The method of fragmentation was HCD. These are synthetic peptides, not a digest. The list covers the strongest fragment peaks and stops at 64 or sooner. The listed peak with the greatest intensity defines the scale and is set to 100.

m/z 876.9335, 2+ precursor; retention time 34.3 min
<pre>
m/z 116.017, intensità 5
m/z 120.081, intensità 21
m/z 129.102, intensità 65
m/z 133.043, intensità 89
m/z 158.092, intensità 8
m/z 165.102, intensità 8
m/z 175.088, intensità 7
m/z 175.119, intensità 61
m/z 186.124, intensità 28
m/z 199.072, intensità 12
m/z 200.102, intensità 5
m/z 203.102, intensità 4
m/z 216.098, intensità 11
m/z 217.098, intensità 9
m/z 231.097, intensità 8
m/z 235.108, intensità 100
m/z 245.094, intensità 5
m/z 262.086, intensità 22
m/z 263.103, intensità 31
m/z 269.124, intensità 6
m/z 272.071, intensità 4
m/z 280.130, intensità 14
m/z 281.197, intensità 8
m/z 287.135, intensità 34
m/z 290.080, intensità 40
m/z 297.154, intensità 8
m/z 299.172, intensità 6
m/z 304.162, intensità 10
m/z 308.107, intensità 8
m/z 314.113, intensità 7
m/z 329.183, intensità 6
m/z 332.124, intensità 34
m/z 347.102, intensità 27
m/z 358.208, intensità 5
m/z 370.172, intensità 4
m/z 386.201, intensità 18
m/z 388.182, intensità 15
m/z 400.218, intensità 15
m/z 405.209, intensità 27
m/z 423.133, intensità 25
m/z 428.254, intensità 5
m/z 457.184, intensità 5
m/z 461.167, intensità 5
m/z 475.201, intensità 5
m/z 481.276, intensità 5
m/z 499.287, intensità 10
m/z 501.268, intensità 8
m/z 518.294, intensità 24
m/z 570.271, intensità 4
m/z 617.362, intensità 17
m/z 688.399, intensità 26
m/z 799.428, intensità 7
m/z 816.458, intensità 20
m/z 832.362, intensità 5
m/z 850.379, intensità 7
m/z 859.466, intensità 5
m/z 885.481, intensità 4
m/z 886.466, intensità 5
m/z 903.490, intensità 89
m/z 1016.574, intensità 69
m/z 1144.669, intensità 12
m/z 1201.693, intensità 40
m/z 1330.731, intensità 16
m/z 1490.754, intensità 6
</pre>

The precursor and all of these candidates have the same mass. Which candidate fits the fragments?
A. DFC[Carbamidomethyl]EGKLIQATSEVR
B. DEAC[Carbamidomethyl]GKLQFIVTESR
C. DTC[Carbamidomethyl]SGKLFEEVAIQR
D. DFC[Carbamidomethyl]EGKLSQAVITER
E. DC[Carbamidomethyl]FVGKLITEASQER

Which one? D, DFC[Carbamidomethyl]EGKLSQAVITER. Matched b and y ion counts: 10 for A, 1 for B, 1 for C, 16 for D and 4 for E.

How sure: 99%
Fragment assignments: 235.108 is a2, 133.043 is imm C(cam), 903.490 is y8, 1016.574 is y9, 175.119 is y1, 1201.693 is y11, 290.080 is internal C[Carbamidomethyl]E, 287.135 is y2-NH3, 263.103 is b2, 186.124 is internal GK, 347.102 is internal C[Carbamidomethyl]EG, 405.209 is y3, 688.399 is y6, 423.133 is b3, 518.294 is y4, 262.086 is internal C[Carbamidomethyl]E-CO, 120.081 is imm F, 816.458 is y7, 386.201 is internal SQAV, 617.362 is y5, 1330.731 is y12, 400.218 is y7-NH3^2, 388.182 is y3-NH3, 1144.669 is y10, 216.098 is internal SQ, 304.162 is y2, 158.092 is y1-NH3, 501.268 is y4-NH3, 231.097 is internal TE, 308.107 is internal FC[Carbamidomethyl], 799.428 is y7-NH3, 850.379 is b7, 299.172 is internal QAV, 329.183 is internal LSQ, 1490.754 is y13, 832.362 is b7-H2O, 886.466 is y8-NH3, 475.201 is internal C[Carbamidomethyl]EGK, 428.254 is internal EGKL, 200.102 is internal QA, 245.094 is b2-H2O, 272.071 is internal C[Carbamidomethyl]E-H2O, 885.481 is y8-H2O, 203.102 is internal TE-CO